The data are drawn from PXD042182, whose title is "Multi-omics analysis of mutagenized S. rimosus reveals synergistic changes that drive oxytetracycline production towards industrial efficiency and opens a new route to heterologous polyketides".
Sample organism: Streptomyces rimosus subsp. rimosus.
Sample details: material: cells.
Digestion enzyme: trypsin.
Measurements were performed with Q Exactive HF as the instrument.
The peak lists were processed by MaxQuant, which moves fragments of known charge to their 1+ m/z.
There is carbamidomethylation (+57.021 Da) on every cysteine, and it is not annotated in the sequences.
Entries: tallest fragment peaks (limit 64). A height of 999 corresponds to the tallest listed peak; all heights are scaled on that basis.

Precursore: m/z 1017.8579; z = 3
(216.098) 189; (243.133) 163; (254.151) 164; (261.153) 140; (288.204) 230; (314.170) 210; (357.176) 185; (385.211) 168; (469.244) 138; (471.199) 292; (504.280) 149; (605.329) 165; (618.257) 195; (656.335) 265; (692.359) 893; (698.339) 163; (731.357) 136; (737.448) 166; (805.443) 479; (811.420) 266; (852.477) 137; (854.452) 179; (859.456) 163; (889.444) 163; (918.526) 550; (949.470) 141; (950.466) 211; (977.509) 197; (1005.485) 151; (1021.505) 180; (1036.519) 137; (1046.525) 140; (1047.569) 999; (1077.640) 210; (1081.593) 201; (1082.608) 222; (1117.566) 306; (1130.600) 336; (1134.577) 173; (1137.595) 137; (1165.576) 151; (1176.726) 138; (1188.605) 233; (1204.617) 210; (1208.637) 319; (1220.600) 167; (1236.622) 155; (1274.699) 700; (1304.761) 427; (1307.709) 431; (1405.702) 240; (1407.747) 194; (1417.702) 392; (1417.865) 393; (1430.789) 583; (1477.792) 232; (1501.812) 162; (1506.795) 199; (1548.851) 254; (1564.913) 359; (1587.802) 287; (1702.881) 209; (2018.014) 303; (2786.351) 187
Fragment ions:
b2	216.10
internal PGV	254.15
y2	288.20
internal EAL	314.17
internal NIE	357.18
b5	469.24
y4	504.28
y5	605.33
y6	692.36
y7	805.44
b9	889.44
y8	918.53
b10	1036.52
y9	1047.57
y11	1274.70
y13	1430.79
y14	1501.81
Top hit: TNPGVTATFFEALSNAGVNIELISTSEIR
P(correct): 0.99
Elemental formula: C134H215N35O46
Backbone bonds with an ion: 14 of 28
Protein: Aspartokinase (ask1, A0ABY3Z3I3)
Organism: Streptomyces rimosus
Neutral mass: 3050.552 Da
Order not fixed by the main ion series: T1-N2, P3-V5, T6-F9, E11-N15, G17-V18, N19-I20, S26-E27, I28-R29